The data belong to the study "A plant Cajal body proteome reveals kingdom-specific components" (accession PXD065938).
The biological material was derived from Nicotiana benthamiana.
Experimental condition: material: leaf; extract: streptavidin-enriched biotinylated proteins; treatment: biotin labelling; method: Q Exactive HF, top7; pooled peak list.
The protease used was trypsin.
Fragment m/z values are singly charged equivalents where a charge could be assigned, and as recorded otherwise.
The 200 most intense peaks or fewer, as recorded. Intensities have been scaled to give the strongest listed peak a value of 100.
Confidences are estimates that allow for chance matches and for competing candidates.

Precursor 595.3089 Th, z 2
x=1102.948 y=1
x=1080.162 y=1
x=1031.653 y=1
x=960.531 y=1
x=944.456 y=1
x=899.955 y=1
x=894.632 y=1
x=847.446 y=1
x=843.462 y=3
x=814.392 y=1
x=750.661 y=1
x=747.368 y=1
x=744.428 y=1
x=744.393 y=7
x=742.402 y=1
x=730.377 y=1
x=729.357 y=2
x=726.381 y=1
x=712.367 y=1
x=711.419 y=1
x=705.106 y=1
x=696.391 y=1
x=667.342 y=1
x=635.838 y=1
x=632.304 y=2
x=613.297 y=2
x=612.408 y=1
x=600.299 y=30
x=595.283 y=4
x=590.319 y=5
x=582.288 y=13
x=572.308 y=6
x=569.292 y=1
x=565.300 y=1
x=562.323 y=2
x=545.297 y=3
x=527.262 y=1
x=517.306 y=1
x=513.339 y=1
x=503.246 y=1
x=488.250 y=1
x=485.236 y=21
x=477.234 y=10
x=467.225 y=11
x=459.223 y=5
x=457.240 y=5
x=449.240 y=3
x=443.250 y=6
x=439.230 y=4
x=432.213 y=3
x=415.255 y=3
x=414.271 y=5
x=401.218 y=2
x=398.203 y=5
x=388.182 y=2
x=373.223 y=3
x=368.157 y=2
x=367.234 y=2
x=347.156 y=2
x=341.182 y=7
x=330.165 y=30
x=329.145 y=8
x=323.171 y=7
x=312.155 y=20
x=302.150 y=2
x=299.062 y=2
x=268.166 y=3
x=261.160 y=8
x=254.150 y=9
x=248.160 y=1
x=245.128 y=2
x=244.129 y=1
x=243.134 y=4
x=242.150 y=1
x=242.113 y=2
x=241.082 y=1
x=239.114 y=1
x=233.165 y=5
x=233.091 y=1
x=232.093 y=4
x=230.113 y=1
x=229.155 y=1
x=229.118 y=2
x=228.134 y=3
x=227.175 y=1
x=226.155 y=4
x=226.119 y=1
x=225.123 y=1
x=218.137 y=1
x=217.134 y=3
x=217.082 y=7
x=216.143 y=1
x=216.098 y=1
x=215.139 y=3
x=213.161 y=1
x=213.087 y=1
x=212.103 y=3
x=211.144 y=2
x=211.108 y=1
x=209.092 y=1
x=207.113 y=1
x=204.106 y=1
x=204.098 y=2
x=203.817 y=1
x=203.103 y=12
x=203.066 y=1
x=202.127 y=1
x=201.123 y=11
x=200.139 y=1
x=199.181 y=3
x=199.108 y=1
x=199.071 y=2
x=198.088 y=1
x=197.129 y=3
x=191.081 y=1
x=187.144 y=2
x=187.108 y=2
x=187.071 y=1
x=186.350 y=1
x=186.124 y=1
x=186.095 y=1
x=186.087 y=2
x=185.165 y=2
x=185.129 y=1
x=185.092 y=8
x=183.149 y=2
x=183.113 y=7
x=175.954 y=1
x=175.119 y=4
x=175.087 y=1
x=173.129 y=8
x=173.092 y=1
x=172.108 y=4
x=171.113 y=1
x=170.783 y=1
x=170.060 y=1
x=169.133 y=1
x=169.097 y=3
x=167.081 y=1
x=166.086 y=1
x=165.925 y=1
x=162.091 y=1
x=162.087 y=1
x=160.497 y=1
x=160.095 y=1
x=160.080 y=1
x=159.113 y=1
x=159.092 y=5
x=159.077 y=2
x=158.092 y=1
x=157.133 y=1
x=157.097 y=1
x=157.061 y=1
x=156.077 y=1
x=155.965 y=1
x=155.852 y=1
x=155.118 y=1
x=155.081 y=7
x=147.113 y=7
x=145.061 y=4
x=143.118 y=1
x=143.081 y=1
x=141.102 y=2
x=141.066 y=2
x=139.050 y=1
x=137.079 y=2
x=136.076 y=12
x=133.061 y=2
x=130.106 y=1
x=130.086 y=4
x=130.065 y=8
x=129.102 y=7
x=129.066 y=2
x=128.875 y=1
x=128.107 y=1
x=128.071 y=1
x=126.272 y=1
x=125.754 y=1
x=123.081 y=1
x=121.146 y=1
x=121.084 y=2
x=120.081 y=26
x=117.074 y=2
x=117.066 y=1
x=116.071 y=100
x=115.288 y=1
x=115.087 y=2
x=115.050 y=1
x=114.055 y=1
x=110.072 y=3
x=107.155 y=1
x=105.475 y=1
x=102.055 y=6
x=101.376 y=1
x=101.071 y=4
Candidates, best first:
* ISELFPGVSGSP (99%)
Formula: C54H84N12O18
Mass error: +0.5 ppm
Explained intensity: 66%
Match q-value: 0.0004
Precursor neutral mass: 1188.603 Da
Fragment annotation: 116.071 (y(1)), 330.165 (b(3)), 600.299 (y(7)), 120.081 (imm. F), 485.236 (y(6)-H2O), 312.155 (b(3)-H2O), 582.288 (y(7)-H2O), 203.103 (y(2)), 201.123 (b(2)), 477.234 (int. SELF), 254.150 (int. PGV), 329.145 (y(4)-H2O), 173.129 (a(2)), 185.092 (y(2)-H2O), 261.160 (int. LF), 129.102 (int. GV-CO), 341.182 (int. PGVS), 155.081 (int. PG), 183.113 (b(2)-H2O), 744.393 (b(7)), 217.082 (int. SE), 572.308 (b(5)-H2O), 102.055 (imm. E), 443.250 (b(4)), 590.319 (b(5)), 398.203 (int. PGVSG), 233.165 (int. LF-CO), 145.061 (int. SG), 243.134 (int. EL), 232.093 (int. SGS), 169.097 (int. VS-H2O), 217.134 (int. FP-CO), 415.255 (a(4)), 215.139 (int. EL-CO), 843.462 (b(8)), 401.218 (int. FPGV), 729.357 (y(8)-H2O), 562.323 (a(5)), 117.074 (y(1) isotope), 347.156 (y(4)), 187.108 (int. VS), 242.113 (y(3)-H2O), 121.084 (imm. F isotope), 302.150 (int. FPG), 199.071 (int. SE-H2O), 245.128 (int. FP), 747.368 (y(8)), 117.066 (int. SG-CO), 503.246 (y(6)), 226.119 (int. GVS-H2O), 204.106 (y(2) isotope), 216.143 (int. EL-CO isotope), 157.097 (int. GV), 159.113 (int. VS-CO), 202.127 (b(2) isotope), 225.123 (int. EL-H2O), 726.381 (b(7)-H2O), 244.129 (int. GVS), 130.106 (int. GV-CO isotope), 218.137 (int. FP-CO isotope)